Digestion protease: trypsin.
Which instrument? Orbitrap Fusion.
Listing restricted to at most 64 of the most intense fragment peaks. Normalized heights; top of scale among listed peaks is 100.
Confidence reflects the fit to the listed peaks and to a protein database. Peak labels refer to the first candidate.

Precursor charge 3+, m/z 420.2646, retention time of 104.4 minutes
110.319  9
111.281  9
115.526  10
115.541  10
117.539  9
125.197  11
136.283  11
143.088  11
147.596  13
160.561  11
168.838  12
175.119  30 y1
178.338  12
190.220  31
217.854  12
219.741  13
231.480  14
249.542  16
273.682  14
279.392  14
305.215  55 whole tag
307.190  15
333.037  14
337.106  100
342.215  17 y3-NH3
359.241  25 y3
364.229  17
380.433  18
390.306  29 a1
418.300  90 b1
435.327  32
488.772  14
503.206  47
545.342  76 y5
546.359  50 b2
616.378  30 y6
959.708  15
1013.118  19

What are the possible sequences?
(+304.21)-LQPASVALR
Reliability: 99%

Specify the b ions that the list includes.
b1 and b2.

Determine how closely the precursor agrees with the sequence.
theoretical_mz=420.2649; error=-0.8 ppm.

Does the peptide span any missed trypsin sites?
The peptide contains none.

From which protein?
IQ motif and SEC7 domain-containing protein 2 (Iqsec2, Q5DU25), residues 288 to 296.